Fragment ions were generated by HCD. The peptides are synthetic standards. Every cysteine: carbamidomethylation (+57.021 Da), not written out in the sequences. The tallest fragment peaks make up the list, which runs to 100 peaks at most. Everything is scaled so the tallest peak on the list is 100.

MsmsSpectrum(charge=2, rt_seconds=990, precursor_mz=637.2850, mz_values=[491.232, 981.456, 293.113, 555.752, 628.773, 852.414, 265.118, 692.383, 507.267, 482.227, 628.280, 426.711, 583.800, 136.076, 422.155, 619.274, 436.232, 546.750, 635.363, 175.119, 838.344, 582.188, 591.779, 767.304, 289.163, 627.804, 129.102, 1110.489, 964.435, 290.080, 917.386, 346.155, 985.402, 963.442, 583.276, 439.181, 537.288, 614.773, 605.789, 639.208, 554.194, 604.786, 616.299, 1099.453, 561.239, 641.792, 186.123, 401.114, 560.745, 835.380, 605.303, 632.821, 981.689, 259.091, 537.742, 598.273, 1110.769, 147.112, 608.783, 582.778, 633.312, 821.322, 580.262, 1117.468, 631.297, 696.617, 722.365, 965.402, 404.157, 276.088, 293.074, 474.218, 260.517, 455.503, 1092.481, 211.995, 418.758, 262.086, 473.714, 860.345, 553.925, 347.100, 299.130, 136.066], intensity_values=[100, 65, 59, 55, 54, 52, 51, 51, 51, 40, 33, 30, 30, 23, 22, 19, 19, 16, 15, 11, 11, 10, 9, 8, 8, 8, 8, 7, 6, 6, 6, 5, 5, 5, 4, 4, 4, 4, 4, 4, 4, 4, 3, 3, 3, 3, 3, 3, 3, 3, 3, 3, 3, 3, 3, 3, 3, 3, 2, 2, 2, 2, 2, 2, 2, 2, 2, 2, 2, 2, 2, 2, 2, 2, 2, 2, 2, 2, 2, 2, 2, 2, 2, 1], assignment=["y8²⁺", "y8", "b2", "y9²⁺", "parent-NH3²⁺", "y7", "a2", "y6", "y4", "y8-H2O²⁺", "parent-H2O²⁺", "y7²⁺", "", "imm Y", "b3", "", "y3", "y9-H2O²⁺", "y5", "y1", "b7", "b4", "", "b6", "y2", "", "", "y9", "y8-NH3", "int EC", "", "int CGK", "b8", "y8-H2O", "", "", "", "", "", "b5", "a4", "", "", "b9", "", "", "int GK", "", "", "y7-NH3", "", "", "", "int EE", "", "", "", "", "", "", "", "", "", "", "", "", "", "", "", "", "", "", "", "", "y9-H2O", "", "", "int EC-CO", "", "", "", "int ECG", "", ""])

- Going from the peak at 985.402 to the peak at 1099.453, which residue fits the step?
  That is a gap of 114.051, so it matches asparagine (N) (residue mass 114.043).

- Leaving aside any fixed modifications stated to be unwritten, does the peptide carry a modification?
  The answer is no.

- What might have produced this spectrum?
  * YEECGKAFNR [99%]